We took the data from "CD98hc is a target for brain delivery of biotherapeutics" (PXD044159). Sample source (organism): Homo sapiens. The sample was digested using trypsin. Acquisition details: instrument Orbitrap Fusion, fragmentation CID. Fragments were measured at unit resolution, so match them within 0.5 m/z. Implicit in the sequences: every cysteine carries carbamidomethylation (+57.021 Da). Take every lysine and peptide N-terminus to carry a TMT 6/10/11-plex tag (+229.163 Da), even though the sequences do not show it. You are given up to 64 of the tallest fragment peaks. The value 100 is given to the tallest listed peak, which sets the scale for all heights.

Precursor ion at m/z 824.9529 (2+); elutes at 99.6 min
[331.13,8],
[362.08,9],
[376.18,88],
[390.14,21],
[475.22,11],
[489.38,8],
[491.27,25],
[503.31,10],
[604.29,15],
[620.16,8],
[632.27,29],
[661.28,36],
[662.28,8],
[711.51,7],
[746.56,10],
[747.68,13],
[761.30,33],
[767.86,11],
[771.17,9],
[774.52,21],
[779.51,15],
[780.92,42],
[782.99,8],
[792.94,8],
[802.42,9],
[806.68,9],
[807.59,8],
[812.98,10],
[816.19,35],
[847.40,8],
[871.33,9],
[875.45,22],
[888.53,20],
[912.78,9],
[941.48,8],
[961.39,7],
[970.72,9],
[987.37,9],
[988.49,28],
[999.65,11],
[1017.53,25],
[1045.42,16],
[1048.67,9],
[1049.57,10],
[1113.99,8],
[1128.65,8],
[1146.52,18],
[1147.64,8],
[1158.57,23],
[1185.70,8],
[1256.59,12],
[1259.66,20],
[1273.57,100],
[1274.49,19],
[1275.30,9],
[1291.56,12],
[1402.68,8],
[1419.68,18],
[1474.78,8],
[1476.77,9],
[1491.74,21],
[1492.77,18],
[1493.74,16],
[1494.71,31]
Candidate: CLEENLGIDK [very high]
PTMs: only the fixed ones
Elemental formula: C65[13C]8H123N15[15N]2O23S
Precursor error: +0.3 ppm
Intensity explained: 60%
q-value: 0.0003
Observed mass: 1647.891 Da
Order not fixed by the main ion series: none
Peak identities:
y1 +K: 376.18
y2 +D: 491.27
y4 +GI: 661.28
y5 +L: 774.52
y6 +N: 888.53
y7 +E: 1017.53
y8 +E: 1146.52
y9 +L: 1259.66
b1 +C: 390.14
b2 +L: 503.31
b3 +E: 632.27
b4 +E: 761.30
b5 +N: 875.45
b6 +L: 988.49
b7 +G: 1045.42
b8 +I: 1158.57
b9 +D: 1273.57
b9-NH3: 1256.59
a1: 362.08
a2: 475.22
a5: 847.40
y3 or a3: 604.29
p-H2O^2: 816.19
y4 M+1: 662.28
y8 M+1: 1147.64
b9 M+1: 1274.49